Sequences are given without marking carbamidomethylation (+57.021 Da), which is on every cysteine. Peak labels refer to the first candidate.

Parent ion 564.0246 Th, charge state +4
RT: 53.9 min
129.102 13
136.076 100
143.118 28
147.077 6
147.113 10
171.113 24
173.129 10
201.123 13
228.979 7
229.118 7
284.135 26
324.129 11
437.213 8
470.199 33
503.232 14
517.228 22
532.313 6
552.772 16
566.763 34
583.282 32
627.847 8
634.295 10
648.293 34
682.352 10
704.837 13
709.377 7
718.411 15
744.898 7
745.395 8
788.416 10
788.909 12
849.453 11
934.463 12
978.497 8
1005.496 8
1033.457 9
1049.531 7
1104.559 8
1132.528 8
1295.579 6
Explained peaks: [(147.077, "y1+ +Q"), (284.135, "y2+ +H"), (470.199, "y4+ +GE"), (583.282, "y5+ +I"), (682.352, "y6+ +V"), (229.118, "b2+ +VE"), (1033.457, "b9+"), (517.228, "b9++"), (1132.528, "b10+ +V"), (566.763, "b10++"), (1295.579, "b11+ +Y"), (648.293, "b11++"), (704.837, "b12++ +L"), (552.772, "y9-NH3++"), (201.123, "a2+"), (143.118, "internal-IG-CO"), (171.113, "internal-IG"), (324.129, "internal-GEH"), (437.213, "internal-IGEH"), (136.076, "Y immonium")]
Assignment: VEDGNMHHLVYLYVIGEHQ [confident, 99%]
Modified residues: none; Calculated mass: 2252.0684 Da; Precursor error: +0.4 ppm; Share of listed intensity explained: 70%; Residues the ladder does not order: V1-E2, D3-L9, G16-E17

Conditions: The digesting enzyme was trypsin. Measured on Orbitrap Exploris 480 (HCD).